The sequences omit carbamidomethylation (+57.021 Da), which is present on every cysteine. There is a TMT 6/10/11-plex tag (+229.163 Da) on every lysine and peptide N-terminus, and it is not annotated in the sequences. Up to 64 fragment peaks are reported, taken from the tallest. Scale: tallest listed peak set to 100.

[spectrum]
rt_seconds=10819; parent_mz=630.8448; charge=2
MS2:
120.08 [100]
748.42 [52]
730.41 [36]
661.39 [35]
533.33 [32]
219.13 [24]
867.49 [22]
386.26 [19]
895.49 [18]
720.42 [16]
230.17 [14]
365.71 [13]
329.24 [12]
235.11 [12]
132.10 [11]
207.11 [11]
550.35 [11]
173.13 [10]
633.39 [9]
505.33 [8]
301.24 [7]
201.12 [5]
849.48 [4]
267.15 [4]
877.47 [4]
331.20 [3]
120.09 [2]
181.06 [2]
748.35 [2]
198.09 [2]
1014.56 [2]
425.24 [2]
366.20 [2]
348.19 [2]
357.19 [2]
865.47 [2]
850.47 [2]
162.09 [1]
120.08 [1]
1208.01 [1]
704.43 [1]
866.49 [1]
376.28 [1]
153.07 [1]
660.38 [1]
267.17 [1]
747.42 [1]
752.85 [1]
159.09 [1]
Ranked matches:
1) VGFQSFFSL	99%
Elemental formula: C59[13C]4H90N11[15N]O15 | Error: -0.2 ppm | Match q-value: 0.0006 | Source protein: Protein S100-A10 (S100A10, P60903) | Organism: Homo sapiens | Cleavage: one end was not made by the enzyme
Peak annotations: 120.08 [immonium F] | 748.42 [b5] | 730.41 [b5-H2O] | 661.39 [b4] | 533.33 [b3] | 219.13 [y2] | 867.49 [a6] | 386.26 [b2] | 895.49 [b6] | 720.42 [a5] | 230.17 [intact tag] | 329.24 [b1] | 235.11 [internal-SF] | 132.10 [y1] | 207.11 [internal-SF-CO] | 633.39 [a4] | 505.33 [a3] | 301.24 [a1] | 201.12 [y2-H2O] | 877.47 [b6-H2O] | 366.20 [y3] | 348.19 [y3-H2O]

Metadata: The sample comes from Homo sapiens. Experimental condition: material: lung tissue; clinical group: never-smoker lung adenocarcinoma without EGFR or ALK alteration; extract: tryptic peptides, high-pH reversed-phase fraction, global proteome; fraction: 3. Proteins were proteolysed with trypsin. Note that the data were acquired on Q Exactive with HCD fragmentation.